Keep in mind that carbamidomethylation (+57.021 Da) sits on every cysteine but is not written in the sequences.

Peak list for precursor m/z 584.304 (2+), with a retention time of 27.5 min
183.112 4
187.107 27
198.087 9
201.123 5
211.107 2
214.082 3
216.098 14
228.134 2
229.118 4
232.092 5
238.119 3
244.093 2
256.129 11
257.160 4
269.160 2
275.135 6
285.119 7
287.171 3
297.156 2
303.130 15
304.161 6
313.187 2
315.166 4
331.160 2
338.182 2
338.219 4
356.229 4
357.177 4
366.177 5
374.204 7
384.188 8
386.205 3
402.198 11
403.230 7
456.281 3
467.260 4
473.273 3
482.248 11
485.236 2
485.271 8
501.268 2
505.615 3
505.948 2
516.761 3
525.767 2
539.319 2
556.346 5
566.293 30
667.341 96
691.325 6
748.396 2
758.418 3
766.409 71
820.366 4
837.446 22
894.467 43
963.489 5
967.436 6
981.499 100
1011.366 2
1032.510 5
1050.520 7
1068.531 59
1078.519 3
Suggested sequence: VSSGAVTYVER [secure]
Formula: C50H82N14O18
Share of listed intensity explained: 84%
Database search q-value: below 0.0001
Residues whose order the peaks leave open: E10-R11
Fragment annotation: 304.161 (y2) | 403.230 (y3) | 566.293 (y4) | 667.341 (y5) | 766.409 (y6) | 837.446 (y7) | 894.467 (y8) | 981.499 (y9) | 1068.531 (y10) | 187.107 (b2) | 331.160 (b4) | 402.198 (b5) | 501.268 (b6) | 386.205 (y3-17) | 748.396 (y6-18) | 963.489 (y9-18) | 482.248 (y9-18^2) | 1050.520 (y10-18) | 525.767 (y10-18^2) | 256.129 (b3-18) | 384.188 (b5-18) | 374.204 (a5) | 473.273 (a6) | 183.112 (int VT-18) | 198.087 (int SGA-18) | 201.123 (int VT) | 211.107 (int VE-18) | 214.082 (int SSG-18) | 216.098 (int SGA) | 228.134 (int GAV) | 229.118 (int VE) | 232.092 (int SSG) | 303.130 (int SSGA) | 315.166 (int SGAV)

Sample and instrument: The biological material was derived from Thermochaetoides thermophila. Sample details: material: purified mitochondrial complex I. The sample was digested using trypsin. Mass spectrometer: Orbitrap Fusion Lumos. Fragmentation method: HCD.